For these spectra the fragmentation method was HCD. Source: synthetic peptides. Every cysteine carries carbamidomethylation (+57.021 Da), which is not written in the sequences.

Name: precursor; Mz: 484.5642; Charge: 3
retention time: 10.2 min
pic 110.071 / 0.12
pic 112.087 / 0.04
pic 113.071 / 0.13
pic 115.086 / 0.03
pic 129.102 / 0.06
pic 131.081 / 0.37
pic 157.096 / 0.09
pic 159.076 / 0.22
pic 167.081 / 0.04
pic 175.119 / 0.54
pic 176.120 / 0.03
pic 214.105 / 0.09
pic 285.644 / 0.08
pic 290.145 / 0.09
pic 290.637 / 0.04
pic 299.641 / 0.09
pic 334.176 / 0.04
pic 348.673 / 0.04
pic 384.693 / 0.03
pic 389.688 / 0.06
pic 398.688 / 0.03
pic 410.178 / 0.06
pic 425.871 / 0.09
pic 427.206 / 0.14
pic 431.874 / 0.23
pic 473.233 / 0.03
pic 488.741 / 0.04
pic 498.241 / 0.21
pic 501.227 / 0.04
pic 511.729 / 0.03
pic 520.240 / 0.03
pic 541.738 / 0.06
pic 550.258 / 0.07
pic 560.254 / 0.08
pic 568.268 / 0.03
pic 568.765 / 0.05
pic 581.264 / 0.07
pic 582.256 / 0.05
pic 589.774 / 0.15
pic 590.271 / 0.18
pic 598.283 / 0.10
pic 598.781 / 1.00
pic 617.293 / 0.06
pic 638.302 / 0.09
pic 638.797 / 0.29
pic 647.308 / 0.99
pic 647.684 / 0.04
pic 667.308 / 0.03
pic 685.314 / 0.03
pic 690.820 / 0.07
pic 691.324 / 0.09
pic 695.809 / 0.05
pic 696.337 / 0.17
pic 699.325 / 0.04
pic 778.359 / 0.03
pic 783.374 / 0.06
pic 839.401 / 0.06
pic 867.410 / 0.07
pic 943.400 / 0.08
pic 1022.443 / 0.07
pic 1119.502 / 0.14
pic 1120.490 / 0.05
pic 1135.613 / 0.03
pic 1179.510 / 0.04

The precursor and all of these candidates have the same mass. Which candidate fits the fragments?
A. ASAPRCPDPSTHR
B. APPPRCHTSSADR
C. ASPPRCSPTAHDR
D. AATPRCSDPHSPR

Option C.

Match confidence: very strong
Labelled peaks: y1 = 175.12, y2 = 290.15, y3 = 427.21, y3(2+) = 214.11, y4 = 498.24, y6 = 696.34, y6(2+) = 348.67, y7 = 783.37, y8 = 943.40, y9(2+) = 550.26, y10(2+) = 598.78, y11(2+) = 647.31, y11(3+) = 431.87, y12(2+) = 690.82, b2 = 159.08, y3-NH3 = 410.18, y5-NH3 = 582.26, y9-NH3(2+) = 541.74, y10-H2O(2+) = 589.77, y10-NH3(2+) = 590.27, y11-H2O(2+) = 638.30, y11-NH3(2+) = 638.80, a2 = 131.08, int(PRCSPT) = 699.33, immonium H = 110.07, immonium R-NH3 = 112.09, y1+i = 176.12, y12(2+)+i = 691.32